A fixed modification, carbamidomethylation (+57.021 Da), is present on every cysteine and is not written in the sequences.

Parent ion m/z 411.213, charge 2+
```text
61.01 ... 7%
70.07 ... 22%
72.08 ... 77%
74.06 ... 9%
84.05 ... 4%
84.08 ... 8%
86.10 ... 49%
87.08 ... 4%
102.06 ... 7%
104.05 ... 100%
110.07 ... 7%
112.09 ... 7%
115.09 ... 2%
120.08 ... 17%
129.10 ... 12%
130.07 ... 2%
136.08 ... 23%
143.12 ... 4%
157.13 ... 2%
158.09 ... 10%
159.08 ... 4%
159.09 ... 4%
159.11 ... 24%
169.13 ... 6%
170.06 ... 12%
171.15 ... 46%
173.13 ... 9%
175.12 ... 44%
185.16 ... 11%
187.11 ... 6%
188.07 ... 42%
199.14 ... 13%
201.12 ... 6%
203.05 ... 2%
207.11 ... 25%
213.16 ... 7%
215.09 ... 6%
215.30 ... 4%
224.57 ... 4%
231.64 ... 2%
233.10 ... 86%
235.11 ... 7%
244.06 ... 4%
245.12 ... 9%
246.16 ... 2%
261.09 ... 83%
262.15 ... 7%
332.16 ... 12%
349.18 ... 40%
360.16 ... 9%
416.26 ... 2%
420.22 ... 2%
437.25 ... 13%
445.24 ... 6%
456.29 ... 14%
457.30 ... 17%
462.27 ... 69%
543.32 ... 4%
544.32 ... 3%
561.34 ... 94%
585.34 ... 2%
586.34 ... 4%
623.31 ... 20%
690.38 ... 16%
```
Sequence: MEVLSSR
ID confidence: 0.99
PTMs: none
Elemental formula: C33H60N10O12S
Theoretical neutral mass: 820.4113 Da
Bonds covered: 6 of 6
Neutral mass: 820.411 Da
Peptide ends: one end was not made by the enzyme
Residues the ladder does not order: none
Peak assignments: 72.08 immonium V; 84.05 immonium E-H2O; 86.10 immonium L/I; 102.06 immonium E; 104.05 immonium M; 112.09 immonium R-NH3; 158.09 y1-NH3; 173.13 internal LS-CO; 175.12 y1; 185.16 internal VL-CO; 201.12 internal LS; 213.16 internal VL; 231.64 y4^2+; 233.10 a2; 245.12 y2-NH3; 261.09 b2; 262.15 y2; 332.16 y3-NH3; 349.18 y3; 360.16 b3; 445.24 y4-NH3; 462.27 y4; 543.32 y5-H2O; 561.34 y5; 690.38 y6

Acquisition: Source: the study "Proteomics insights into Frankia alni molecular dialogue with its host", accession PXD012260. Source species: Frankia alni ACN14a. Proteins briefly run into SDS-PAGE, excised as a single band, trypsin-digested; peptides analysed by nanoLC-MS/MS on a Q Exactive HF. The sample: strain: ACN14a. Enzyme used for proteolysis: trypsin.